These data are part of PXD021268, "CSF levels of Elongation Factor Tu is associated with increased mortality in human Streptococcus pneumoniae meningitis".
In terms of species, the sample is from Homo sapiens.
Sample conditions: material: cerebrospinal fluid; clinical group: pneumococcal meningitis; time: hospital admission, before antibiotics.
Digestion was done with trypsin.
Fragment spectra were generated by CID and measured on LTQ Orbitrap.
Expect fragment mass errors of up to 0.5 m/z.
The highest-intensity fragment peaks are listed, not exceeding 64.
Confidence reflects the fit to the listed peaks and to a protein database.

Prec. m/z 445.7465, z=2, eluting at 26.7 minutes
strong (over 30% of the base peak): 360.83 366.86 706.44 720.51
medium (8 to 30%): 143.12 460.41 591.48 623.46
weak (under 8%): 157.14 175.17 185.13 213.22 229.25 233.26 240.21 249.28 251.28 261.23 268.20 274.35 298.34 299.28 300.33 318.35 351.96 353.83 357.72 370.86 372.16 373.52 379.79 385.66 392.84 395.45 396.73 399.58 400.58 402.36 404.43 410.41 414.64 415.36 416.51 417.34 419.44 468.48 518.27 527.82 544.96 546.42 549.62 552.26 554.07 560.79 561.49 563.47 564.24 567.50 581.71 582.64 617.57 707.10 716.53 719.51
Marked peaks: 175.17 y1 +R | 460.41 y4 +SVV | 623.46 y5 +Y | 720.51 y6 +P | 360.83 y6 2+ | 268.20 b2 +(+57.02)-LP | 716.53 b6 | 157.14 y1-H2O | 143.12 a1 | 240.21 a2
Top candidate: (+57.02)-LPYSVVR [0.80] / (+57.02)-IPYSVVR [0.05]